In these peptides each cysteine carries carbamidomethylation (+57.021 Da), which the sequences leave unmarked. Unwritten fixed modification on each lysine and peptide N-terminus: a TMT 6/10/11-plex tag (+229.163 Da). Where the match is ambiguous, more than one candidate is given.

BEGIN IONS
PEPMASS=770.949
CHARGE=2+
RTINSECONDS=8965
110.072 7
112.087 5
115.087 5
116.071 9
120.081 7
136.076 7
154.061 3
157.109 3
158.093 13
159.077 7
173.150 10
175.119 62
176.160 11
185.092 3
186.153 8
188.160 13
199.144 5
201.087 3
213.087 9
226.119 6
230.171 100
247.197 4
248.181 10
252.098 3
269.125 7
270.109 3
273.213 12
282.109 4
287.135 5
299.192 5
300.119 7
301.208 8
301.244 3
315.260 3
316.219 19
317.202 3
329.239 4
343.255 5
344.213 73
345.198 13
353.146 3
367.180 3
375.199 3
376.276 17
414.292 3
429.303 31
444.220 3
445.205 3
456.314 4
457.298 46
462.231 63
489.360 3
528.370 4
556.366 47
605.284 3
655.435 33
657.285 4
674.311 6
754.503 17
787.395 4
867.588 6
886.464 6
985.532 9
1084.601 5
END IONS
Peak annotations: 112.09 [imm(R-NH3)]; 157.11 [y1-H2O]; 158.09 [y1-NH3]; 159.08 [SA internal]; 175.12 [y1]; 185.09 [PD-CO internal]; 199.14 [VV internal]; 201.09 [AE internal]; 213.09 [PD internal]; 230.17 [tag ion]; 282.11 [PDS-H2O internal]; 287.14 [y2-NH3]; 300.12 [PDS internal]; 316.22 [a1]; 344.21 [b1]; 375.20 [y3]; 429.30 [a2]; 444.22 [y4-H2O]; 445.21 [y4-NH3]; 457.30 [b2]; 462.23 [y4]; 528.37 [a3]; 556.37 [b3]; 655.44 [b4]; 657.29 [y6-NH3]; 674.31 [y6]; 754.50 [b5]; 787.40 [y7]; 867.59 [b6]; 886.46 [y8]; 985.53 [y9]; 1084.60 [y10]
Peptide candidates:
* NIVVVLPDSAER, 99%
Molecular formula: C65[13C]4H118N17[15N]O21
Share of listed intensity explained: 75%
Bonds covered: 9 of 11
Precursor neutral mass: 1539.883 Da
Order not shown by the fragments: P7-D8, A10-E11

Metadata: The peptides come from proteins digested with trypsin. Run on Q Exactive HF, fragmented with HCD.